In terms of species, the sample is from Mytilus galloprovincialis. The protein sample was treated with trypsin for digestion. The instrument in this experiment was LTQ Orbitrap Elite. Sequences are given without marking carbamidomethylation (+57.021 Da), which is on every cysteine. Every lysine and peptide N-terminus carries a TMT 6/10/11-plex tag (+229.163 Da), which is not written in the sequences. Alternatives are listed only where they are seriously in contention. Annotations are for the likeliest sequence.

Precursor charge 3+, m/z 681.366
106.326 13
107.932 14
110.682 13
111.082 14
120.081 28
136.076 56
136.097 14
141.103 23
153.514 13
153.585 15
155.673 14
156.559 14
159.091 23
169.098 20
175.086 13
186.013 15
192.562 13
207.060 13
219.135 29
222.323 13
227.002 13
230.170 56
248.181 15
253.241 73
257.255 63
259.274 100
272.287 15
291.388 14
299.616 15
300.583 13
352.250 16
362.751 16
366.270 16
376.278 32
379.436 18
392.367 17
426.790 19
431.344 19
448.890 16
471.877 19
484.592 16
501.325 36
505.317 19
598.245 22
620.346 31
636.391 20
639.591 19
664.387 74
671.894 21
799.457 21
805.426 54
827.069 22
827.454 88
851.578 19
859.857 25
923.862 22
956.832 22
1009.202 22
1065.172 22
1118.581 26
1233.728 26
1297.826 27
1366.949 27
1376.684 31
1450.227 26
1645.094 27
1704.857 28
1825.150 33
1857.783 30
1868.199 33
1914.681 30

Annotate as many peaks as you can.
- imm. Y, 136.076
- tag ion, 230.170
- y1, 376.278
- b3, 501.325
- y2, 505.317
- y3, 620.346
- a4, 636.391
- b4, 664.387
- a5, 799.457
- y5, 805.426
- b5, 827.454
- y8, 1118.581

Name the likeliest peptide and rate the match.
LASYYPALEGQDEK
Chance of being right: 0.99
Also possible: none in contention

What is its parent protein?
Microsomal prostaglandin-E synthase 2 (MGAL_10B086983, A0A8B6HCU7), residues 191 to 204 (other genes whose proteins hold it: 1).

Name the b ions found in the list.
b3, b4 and b5.

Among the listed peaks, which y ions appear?
y1, y2, y3, y5 and y8.